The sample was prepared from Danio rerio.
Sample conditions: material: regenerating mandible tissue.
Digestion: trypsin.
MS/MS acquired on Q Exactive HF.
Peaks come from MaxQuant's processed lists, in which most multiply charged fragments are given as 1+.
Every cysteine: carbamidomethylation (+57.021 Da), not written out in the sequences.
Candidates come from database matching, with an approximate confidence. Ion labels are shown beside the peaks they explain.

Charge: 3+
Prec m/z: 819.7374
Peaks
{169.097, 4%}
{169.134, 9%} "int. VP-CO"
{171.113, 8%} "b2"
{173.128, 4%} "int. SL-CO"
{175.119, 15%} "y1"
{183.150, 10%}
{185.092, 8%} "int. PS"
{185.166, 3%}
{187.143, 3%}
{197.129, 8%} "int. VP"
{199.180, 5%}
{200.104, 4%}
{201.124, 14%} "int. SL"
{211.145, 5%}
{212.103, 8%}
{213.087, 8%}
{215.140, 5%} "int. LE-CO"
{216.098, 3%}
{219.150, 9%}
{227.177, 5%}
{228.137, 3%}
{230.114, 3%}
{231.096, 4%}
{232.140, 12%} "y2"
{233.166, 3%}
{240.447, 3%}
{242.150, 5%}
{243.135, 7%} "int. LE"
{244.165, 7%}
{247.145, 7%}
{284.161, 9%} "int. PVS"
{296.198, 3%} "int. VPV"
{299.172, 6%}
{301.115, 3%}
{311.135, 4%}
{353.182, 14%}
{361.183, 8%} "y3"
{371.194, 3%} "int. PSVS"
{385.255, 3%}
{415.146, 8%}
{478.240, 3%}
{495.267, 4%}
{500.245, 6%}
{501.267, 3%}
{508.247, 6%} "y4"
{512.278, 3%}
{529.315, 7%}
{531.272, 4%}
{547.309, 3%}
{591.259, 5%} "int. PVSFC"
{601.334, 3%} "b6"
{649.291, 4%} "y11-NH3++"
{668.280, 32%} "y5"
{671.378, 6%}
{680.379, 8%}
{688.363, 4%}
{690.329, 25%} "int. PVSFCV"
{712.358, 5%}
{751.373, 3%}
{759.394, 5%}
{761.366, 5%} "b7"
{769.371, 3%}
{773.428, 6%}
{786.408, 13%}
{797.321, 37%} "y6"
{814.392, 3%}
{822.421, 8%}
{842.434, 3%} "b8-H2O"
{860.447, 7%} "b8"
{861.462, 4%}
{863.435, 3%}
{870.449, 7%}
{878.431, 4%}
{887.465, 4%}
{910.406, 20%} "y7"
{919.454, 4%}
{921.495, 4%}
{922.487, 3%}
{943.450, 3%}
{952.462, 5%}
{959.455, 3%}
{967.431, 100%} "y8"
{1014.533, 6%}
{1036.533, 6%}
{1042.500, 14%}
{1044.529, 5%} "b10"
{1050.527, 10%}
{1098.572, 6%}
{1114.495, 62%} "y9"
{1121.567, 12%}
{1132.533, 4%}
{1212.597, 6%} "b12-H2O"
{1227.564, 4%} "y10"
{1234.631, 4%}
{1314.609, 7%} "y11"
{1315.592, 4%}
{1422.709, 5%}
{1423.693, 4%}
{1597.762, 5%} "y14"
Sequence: AVPVSFCVPSVSLFGLECFEGR (almost certain, 99%)
Modified residues: only the fixed ones
Chemical formula: C111H169N27O32S2
Calculated mass: 2456.1868 Da
Mass error: +1.4 ppm
Matched intensity: 56%
Backbone bonds with an ion: 16 of 21
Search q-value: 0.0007
Protein: Uncharacterized protein crybg2 isoform X1 (crybg2, A0A8M3AL91)
Position in protein: 2453-2474
Precursor neutral mass: 2456.190 Da